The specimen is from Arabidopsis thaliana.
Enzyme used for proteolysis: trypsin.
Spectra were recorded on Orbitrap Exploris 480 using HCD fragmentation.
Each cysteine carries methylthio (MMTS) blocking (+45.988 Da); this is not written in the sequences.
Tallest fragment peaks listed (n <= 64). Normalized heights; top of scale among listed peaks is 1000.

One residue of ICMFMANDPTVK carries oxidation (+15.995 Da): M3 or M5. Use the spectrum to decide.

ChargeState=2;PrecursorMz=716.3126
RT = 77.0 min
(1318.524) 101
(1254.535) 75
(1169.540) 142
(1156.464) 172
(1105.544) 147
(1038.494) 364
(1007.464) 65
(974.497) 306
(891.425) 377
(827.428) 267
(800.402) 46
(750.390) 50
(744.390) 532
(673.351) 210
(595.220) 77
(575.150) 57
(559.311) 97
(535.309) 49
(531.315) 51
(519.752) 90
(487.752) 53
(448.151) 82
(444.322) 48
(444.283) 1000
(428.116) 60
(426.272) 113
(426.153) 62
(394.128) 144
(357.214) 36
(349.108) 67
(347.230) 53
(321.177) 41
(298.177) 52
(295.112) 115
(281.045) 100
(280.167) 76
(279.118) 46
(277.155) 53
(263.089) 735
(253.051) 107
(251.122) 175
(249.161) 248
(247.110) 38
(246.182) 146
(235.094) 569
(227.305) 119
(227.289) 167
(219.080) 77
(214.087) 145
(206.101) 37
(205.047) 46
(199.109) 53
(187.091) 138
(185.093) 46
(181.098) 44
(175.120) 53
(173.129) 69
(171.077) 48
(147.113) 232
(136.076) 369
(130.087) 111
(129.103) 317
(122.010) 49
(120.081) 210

M5 is the site: ICMFM(+15.99)ANDPTVK. b3 at 394.128, y8 at 891.425 and y9 at 1038.494 will fit M5 but will not fit M3.

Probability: 99%
Explained peaks:
444.283: y4
263.089: b2
235.094: a2
744.390: y7
891.425: y8
1038.494: y9
129.103: y1-H2O
974.497: y9-CH4SO
827.428: y8-CH4SO
147.113: y1
673.351: y6
120.081: F immonium
251.122: int(MF-CO)
1105.544: y10-CH4SO
246.182: y2
394.128: b3
1169.540: y10
295.112: int(FM(+15.99))
426.272: y4-H2O
130.087: y1-NH3
253.051: int(CM-CO)
1318.524: y11
281.045: int(CM)
559.311: y5
519.752: y9 2+
448.151: int(M(+15.99)AND)
219.080: int(M(+15.99)A)
280.167: int(PTV-H2O)
1254.535: y11-CH4SO
426.153: int(MFM(+15.99))
428.116: int(CMF)
575.150: int(CMFM(+15.99))
347.230: y3
199.109: int(PT)
487.752: y9-CH4SO 2+
298.177: int(PTV)
279.118: int(MF)
181.098: int(PT-H2O)